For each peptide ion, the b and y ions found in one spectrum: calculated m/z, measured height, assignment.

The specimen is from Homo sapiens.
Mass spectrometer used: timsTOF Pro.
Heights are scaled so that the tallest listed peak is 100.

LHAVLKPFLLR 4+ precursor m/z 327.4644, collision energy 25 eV
251.1503	67	b2
288.2030	37	y2
534.3398	51	b5
548.3555	100	y4
645.4083	87	y5

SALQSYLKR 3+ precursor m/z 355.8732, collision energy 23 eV
303.2139	37	y2
333.7003	68	y5 2+
416.2980	79	y3
579.3613	27	y4
666.3933	100	y5
794.4519	38	y6

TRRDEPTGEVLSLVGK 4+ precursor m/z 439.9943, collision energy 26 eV
265.1457	24	b4 2+
303.2027	16	y3
329.6670	19	b5 2+
416.2867	12	y4
457.2279	13	b8 2+
503.3188	38	y5
521.7493	100	b9 2+
571.2834	26	b10 2+
616.4028	5	y6
627.8255	16	b11 2+
671.3415	22	b12 2+
755.3795	13	b6

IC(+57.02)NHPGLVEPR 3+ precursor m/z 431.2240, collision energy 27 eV
272.1717	63	y2
274.1220	8	b2
384.2242	60	y7 2+
401.2143	31	y3
452.7536	54	y8 2+
500.2827	20	y4
525.2238	19	b4
589.7904	30	y10 2+
613.3668	35	y5
670.3882	54	y6
679.2980	10	b6
767.4410	100	y7
792.3821	21	b7
904.4999	42	y8

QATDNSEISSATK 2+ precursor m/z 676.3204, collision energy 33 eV
248.1605	56	y2
301.1506	74	b3
319.1976	82	y3
406.2296	49	y4
493.2617	100	y5
530.2205	41	b5
606.3457	67	y6
735.3883	44	y7
822.4203	48	y8
936.4633	61	y9
946.4113	45	b9
1051.4902	40	y10
1152.5378	38	y11

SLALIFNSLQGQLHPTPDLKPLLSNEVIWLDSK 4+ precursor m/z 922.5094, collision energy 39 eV
272.1605	39	b3
349.1718	100	y3
385.2445	64	b4
462.2558	38	y4
498.3286	60	b5
645.3970	23	b6
648.3351	62	y5
759.4399	32	b7
860.4876	42	y7
1190.6052	62	y10

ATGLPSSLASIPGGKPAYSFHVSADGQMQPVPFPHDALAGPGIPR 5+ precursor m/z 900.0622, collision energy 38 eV
230.1135	36	b3
272.1717	20	y2
343.1976	36	b4
440.2504	23	b5
539.3300	35	y5
552.3015	26	y11 2+
596.3515	22	y6
600.8278	72	y12 2+
614.3144	21	b7
667.3886	32	y7
722.8884	100	y14 2+
798.4356	28	b9
820.9490	44	y16 2+
851.5098	8	y9
884.9783	18	y17 2+
885.4677	12	b10
966.5367	43	y10
998.5517	8	b11
1014.5278	28	y19 2+
1043.0386	39	y20 2+
1100.5520	31	y21 2+
1136.0706	32	y22 2+
1200.6484	29	y12
1206.6133	31	b25 2+
1414.7004	4	y27 2+
1444.7695	18	y14
1640.8907	13	y16

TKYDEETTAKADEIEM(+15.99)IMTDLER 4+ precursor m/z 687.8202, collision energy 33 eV
417.2456	57	y3
532.2725	79	y4
619.7986	88	b11 2+
633.3203	100	y5
637.2828	57	b5
677.3121	98	b12 2+
741.8334	81	b13 2+
764.3607	83	y6
798.3754	81	b14 2+
867.3730	31	b7
877.4448	52	y7
936.4144	42	b16 2+
992.9564	89	b17 2+
1266.6068	56	y10

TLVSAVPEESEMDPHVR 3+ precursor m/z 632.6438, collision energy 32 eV
215.1390	32	b2
312.1666	36	y5 2+
314.2074	14	b3
401.2395	16	b4
411.2463	24	y3
472.2766	15	b5
508.2990	100	y4
550.2455	14	y9 2+
571.3450	17	b6
614.7668	52	y10 2+
623.3260	40	y5
663.2932	73	y11 2+
712.8274	16	y12 2+
754.3665	21	y6
791.8619	18	y14 2+
841.3961	20	y15 2+
883.4091	14	y7
970.4411	23	y8
1099.4836	16	y9
1228.5262	18	y10
1325.5791	13	y11

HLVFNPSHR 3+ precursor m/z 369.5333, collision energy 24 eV
251.1503	41	b2
312.1779	44	y2
350.2187	88	b3
398.2110	23	b7 2+
399.2099	15	y3
496.2627	100	y4
497.2871	43	b4
610.3056	34	y5
611.3300	32	b5
757.3740	19	y6
856.4424	38	y7

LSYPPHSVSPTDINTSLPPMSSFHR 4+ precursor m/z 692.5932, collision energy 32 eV
364.1867	71	b3
431.2054	100	y7 2+
479.7318	63	y8 2+
633.3104	62	y5
641.3091	70	b12 2+
764.3508	22	y6
861.4036	21	y7
881.4516	45	b8
958.4564	71	y8
968.4836	43	b9
1281.6110	44	b12

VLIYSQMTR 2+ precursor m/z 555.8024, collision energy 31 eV
213.1598	37	b2
535.2657	39	y4
576.3392	32	b5
622.2977	100	y5
785.3610	43	y6
898.4451	52	y7
1011.5292	28	y8

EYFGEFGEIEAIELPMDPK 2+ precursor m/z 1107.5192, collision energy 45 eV
440.1816	38	b3
490.2330	57	y4
587.2858	100	y5
626.2457	46	b5
700.3698	35	y6
773.3141	30	b6
829.4124	49	y7
959.3781	68	b8
1013.5336	42	y9
1384.7029	23	y12